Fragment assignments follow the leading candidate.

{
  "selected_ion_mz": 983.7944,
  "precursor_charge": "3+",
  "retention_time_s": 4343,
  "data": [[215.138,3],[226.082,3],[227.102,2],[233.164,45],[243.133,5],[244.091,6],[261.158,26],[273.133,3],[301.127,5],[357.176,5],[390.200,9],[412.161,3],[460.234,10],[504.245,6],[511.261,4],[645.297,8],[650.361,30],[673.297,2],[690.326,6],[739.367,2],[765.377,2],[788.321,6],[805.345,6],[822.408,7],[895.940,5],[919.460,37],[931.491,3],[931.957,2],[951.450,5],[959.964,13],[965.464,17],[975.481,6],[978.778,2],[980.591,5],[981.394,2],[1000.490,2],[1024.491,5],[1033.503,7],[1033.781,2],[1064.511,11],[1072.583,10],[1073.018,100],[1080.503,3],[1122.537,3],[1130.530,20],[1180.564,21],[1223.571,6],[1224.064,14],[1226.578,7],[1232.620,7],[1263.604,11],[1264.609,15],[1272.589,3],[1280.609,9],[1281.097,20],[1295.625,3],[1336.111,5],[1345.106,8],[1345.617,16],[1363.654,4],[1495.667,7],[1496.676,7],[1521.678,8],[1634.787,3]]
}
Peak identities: 650.361 = y5 | 765.377 = y6 +D | 822.408 = y7 +G | 919.460 = y8 +P | 460.234 = y8 2+ | 1033.503 = y9 +N | 1180.564 = y10 +F | 1521.678 = y13 +PED | 1634.787 = y14 +L | 895.940 = y15 2+ +R | 959.964 = y17 2+ +GA | 1024.491 = y18 2+ +E | 1073.018 = y19 2+ +P | 1130.530 = y20 2+ +D | 1223.571 = y21 2+ +W | 1280.609 = y22 2+ +N | 1345.106 = y23 2+ +E | 261.158 = b2 +FL | 390.200 = b3 +E | 504.245 = b4 +N | 690.326 = b5 +W | 805.345 = b6 +D | 951.450 = y17-NH3 2+ | 1336.111 = y23-H2O 2+ | 673.297 = b5-NH3 | 788.321 = b6-NH3 | 233.164 = a2 | 215.138 = LT internal | 226.082 = EN-H2O internal | 227.102 = PE internal | 243.133 = LE internal | 244.091 = EN internal | 273.133 = NW-CO internal | 301.127 = NW internal | 357.176 = LEN internal | 511.261 = PEGAR internal | 1224.064 = y21 2+ iso1 | 1345.617 = y23 2+ iso1
Candidate sequences:
#1 FLENWDPEGARLPEDFNPGDNLTFR	confident
Share of listed intensity explained: 74% | Backbone bonds with an ion: 16 of 24 | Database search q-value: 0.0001 | Measured neutral mass: 2948.361 Da

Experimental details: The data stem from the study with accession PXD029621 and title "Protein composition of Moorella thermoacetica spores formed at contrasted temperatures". The sample under study is from Moorella thermoacetica ATCC 39073. Sample conditions: strain: ATCC 39073; material: spores; treatment: sporulation at 55 °C; medium: meat liver agar; extract: total spore protein extract. Digestion was done with trypsin. Instrument and fragmentation method: Exactive Plus, HCD.